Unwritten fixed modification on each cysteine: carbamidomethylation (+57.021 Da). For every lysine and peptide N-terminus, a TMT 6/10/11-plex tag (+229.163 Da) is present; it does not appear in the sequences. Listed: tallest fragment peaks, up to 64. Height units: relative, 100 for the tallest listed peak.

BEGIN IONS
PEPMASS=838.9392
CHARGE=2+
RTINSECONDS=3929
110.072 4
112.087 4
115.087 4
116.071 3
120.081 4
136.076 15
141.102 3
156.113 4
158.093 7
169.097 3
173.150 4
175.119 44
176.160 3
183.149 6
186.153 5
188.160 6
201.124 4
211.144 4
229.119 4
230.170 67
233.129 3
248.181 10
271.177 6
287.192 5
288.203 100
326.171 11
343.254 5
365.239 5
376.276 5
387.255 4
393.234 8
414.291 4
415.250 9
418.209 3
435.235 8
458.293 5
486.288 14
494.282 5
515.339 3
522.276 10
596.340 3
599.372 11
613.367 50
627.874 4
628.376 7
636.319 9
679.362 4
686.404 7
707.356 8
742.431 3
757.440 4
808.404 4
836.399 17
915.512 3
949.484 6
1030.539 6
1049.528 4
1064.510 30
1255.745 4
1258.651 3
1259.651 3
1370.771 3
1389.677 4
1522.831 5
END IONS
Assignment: YENAEIDPLDIR
How sure: almost certain, 99%
Chemical formula: C71[13C]4H118N17[15N]O25 | Theoretical neutral mass: 1675.8620 Da | Precursor mass error: +1.1 ppm | Share of listed intensity explained: 70% | Backbone bonds with an ion: 9 of 11 | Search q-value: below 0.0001 | Precursor neutral mass: 1675.864 Da
Identified fragments: {"y2": 288.20, "cleaved tag": 230.17, "y5": 613.37, "y1": 175.12, "b7": 1064.51, "b5": 836.40, "imm(Y)": 136.08, "int. IDP": 326.17, "b2": 522.28, "b3": 636.32, "b1": 393.23, "b4": 707.36, "y1-NH3": 158.09, "int. PL-CO": 183.15, "b6": 949.48, "y2-NH3": 271.18, "a1": 365.24, "a2": 494.28, "int. ID-CO": 201.12, "int. PL": 211.14, "a5": 808.40, "int. ID": 229.12, "b10": 1389.68, "imm(R-NH3)": 112.09, "a4": 679.36, "y5-NH3": 596.34}
Probable co-eluting peptide: GQALSASADIDYLSKVPYR (3+, m/z 838.13): b2 415.25, y3 435.24, b3 486.29, b4 599.37, b5 686.40, b6 757.44, b8 915.51, b9 1030.54, b11 1258.65

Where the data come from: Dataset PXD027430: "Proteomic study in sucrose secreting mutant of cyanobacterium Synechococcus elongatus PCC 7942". Derived from Synechococcus elongatus PCC 7942 = FACHB-805. Conditions of this sample: strain: PCC 7942. enzyme=trypsin. MS used: Q Exactive HF.